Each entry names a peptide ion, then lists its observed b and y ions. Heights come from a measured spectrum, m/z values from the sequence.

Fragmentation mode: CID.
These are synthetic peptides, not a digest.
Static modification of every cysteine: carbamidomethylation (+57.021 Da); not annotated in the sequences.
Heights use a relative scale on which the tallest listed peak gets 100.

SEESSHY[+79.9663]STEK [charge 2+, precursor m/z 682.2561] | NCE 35
217.082|22 [b2]
276.155|4 [y2]
346.124|20 [b3]
377.203|3 [y3]
422.665|20 [y6^2+]
433.157|15 [b4]
464.235|18 [y4]
466.181|12 [y7^2+]
509.698|28 [y8^2+]
520.189|8 [b5]
574.219|100 [y9^2+]
609.203|6 [b10^2+]
638.740|47 [y10^2+]
707.265|30 [y5]
844.324|47 [y6]
900.277|9 [b7]
931.356|63 [y7]
1018.388|62 [y8]
1088.357|11 [b9]
1147.430|11 [y9]
1217.399|24 [b10]

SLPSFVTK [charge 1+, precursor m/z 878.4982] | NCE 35
347.229|7 [y3]
385.208|2 [b4]
494.297|8 [y4]
532.277|9 [b5]
581.329|2 [y5]
631.345|7 [b6]
678.382|100 [y6]
732.393|13 [b7]
791.466|2 [y7]

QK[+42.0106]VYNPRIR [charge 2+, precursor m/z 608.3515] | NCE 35
175.119|21 [y1]
271.182|9 [y4^2+]
281.155|27 [b4^2+]
288.203|25 [y2]
299.171|55 [b2]
328.204|4 [y5^2+]
338.177|5 [b5^2+]
386.703|4 [b6^2+]
398.240|31 [b3]
409.735|16 [y6^2+]
444.304|8 [y3]
459.269|25 [y7^2+]
464.754|12 [b7^2+]
521.296|47 [b8^2+]
541.357|97 [y4]
544.322|60 [y8^2+]
561.303|15 [b4]
655.400|43 [y5]
675.346|13 [b5]
772.399|1 [b6]
818.463|77 [y6]
917.532|60 [y7]
928.500|28 [b7]
1041.584|100 [b8]
1087.637|14 [y8]

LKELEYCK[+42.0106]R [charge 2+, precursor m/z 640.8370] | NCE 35
242.186|17 [b2]
242.660|2 [b4^2+]
345.224|5 [y2]
371.229|22 [b3]
399.184|13 [y5^2+]
468.728|2 [b7^2+]
484.313|13 [b4]
505.255|24 [y3]
584.295|39 [y8^2+]
613.356|29 [b5]
668.318|68 [y4]
776.419|11 [b6]
797.361|55 [y5]
910.445|60 [y6]
936.450|4 [b7]
1039.488|100 [y7]
1106.555|7 [b8]

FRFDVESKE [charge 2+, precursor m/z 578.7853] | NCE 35
276.155|7 [y2]
304.177|4 [b2]
363.187|30 [y3]
427.201|2 [y7^2+]
441.211|1 [b7^2+]
451.245|2 [b3]
492.230|5 [y4]
505.251|10 [y8^2+]
566.272|35 [b4]
591.298|12 [y5]
665.341|21 [b5]
706.325|2 [y6]
794.383|100 [b6]
853.394|7 [y7]
881.415|56 [b7]
1009.510|12 [b8]

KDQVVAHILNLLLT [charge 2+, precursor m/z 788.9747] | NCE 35
502.798|1 [b9^2+]
559.819|4 [b10^2+]
570.325|4 [b5]
603.384|2 [y11^2+]
616.362|16 [b11^2+]
641.362|3 [b6]
672.904|40 [b12^2+]
729.446|100 [b13^2+]
778.421|2 [b7]
891.505|5 [b8]
936.588|3 [y8]
1004.589|6 [b9]
1007.625|3 [y9]
1118.632|3 [b10]
1231.716|3 [b11]
1344.800|2 [b12]

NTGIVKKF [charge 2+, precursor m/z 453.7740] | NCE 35
166.086|63 [y1]
216.098|52 [b2]
261.176|3 [y4^2+]
273.119|17 [b3]
294.181|32 [y2]
307.187|3 [b6^2+]
317.718|1 [y5^2+]
346.229|32 [y6^2+]
371.235|67 [b7^2+]
386.203|22 [b4]
396.753|54 [y7^2+]
422.276|45 [y3]
485.272|11 [b5]
521.345|41 [y4]
613.367|8 [b6]
634.429|13 [y5]
691.450|100 [y6]
741.462|33 [b7]
792.498|2 [y7]

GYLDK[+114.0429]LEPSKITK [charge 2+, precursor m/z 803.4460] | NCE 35
248.160|5 [y2]
334.176|4 [b3]
361.245|10 [y3]
449.203|4 [b4]
467.237|2 [b7^2+]
489.340|4 [y4]
559.280|2 [b9^2+]
576.372|5 [y5]
579.348|30 [y9^2+]
623.327|2 [b10^2+]
636.862|26 [y10^2+]
673.424|100 [y6]
679.869|7 [b11^2+]
691.341|12 [b5]
693.404|25 [y11^2+]
730.393|20 [b12^2+]
774.935|18 [y12^2+]
915.551|42 [y8]
933.468|43 [b7]
1117.552|3 [b9]
1157.689|10 [y9]
1245.647|7 [b10]
1272.716|9 [y10]
1358.731|17 [b11]
1385.800|2 [y11]
1459.779|9 [b12]

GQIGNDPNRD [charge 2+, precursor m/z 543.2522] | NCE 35
186.087|47 [b2]
290.146|5 [y2]
299.171|21 [b3]
356.193|5 [b4]
404.189|4 [y3]
450.712|61 [y8^2+]
470.236|7 [b5]
476.733|47 [b9^2+]
501.242|74 [y4]
514.741|4 [y9^2+]
585.263|31 [b6]
616.269|22 [y5]
730.311|18 [y6]
787.333|100 [y7]
796.358|1 [b8]
900.417|53 [y8]

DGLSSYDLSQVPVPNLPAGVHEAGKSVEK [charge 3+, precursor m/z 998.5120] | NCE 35
492.759|1 [y9^2+]
570.804|2 [y11^2+]
654.849|10 [y13^2+]
711.391|3 [y14^2+]
718.409|2 [y7]
738.294|3 [b7]
816.939|56 [y16^2+]
847.452|1 [y8]
851.378|4 [b8]
866.473|2 [y17^2+]
914.999|100 [y18^2+]
938.410|5 [b9]
964.534|27 [y19^2+]
984.511|6 [y9]
1028.563|4 [y20^2+]
1066.469|3 [b10]
1072.079|21 [y21^2+]
1074.042|1 [b21^2+]
1128.621|10 [y22^2+]
1138.563|1 [b22^2+]
1165.537|18 [b11]
1186.134|12 [y23^2+]
1202.593|1 [b24^2+]
1267.666|8 [y24^2+]
1308.691|3 [y13]
1310.156|3 [b26^2+]
1311.182|4 [y25^2+]
1354.698|9 [y26^2+]
1361.658|6 [b13]
1411.240|2 [y27^2+]
1424.212|2 [b28^2+]
1685.838|1 [b16]

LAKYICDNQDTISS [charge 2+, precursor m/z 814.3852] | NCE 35
306.166|3 [y3]
313.223|8 [b3]
407.214|4 [y4]
476.287|14 [b4]
522.241|3 [y5]
553.769|7 [b9^2+]
589.371|69 [b5]
611.282|6 [b10^2+]
650.299|7 [y6]
661.806|50 [b11^2+]
718.348|100 [b12^2+]
722.325|6 [y12^2+]
749.401|43 [b6]
757.843|3 [y13^2+]
761.864|58 [b13^2+]
764.342|12 [y7]
864.428|27 [b7]
879.369|10 [y8]
978.471|11 [b8]
1039.400|44 [y9]
1106.530|29 [b9]
1152.484|8 [y10]
1221.557|23 [b10]
1315.547|13 [y11]
1322.604|33 [b11]
1435.689|23 [b12]
1443.642|2 [y12]